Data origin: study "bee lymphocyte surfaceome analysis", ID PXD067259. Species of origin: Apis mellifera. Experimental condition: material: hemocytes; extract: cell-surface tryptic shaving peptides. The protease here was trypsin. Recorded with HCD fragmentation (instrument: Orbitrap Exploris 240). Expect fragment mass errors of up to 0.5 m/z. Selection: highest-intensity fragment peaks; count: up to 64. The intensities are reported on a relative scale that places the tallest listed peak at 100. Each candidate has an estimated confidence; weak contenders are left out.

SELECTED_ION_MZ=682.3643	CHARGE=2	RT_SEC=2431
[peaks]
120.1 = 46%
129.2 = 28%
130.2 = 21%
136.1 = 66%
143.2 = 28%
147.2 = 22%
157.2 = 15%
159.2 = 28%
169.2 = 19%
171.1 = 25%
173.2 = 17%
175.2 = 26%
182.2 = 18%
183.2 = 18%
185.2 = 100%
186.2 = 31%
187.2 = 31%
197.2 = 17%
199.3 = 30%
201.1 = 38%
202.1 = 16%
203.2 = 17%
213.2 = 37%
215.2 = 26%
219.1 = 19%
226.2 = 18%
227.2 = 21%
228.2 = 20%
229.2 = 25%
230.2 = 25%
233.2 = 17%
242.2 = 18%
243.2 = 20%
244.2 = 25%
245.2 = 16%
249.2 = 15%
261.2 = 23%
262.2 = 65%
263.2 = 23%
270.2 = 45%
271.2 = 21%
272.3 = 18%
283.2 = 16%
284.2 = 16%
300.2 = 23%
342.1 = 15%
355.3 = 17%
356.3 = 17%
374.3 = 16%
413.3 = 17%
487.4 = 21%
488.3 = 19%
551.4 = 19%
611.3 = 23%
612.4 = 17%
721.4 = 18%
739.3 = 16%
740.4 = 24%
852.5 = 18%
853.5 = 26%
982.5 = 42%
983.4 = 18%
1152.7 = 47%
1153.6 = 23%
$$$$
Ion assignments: 175.2 is y1 +R, 262.2 is y2 +S, 611.3 is y5 +FSD, 739.3 is y6 +Q, 852.5 is y7 +I, 213.2 is b2 +VL, 270.2 is b3 +G, 157.2 is y1-H2O, 244.2 is y2-H2O, 185.2 is a2, 242.2 is a3, 355.3 is a4, 120.1 is F immonium
Interpretation: VLGIEIQFSDSR
ID confidence: high
Calculated mass: 1362.7143 Da
Mass error: -0.2 ppm
Explained intensity: 28%
Bonds covered: 7 of 11
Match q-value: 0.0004
Organism: Apis mellifera
Order not shown by the fragments: V1-L2, I4-E5, F8-D10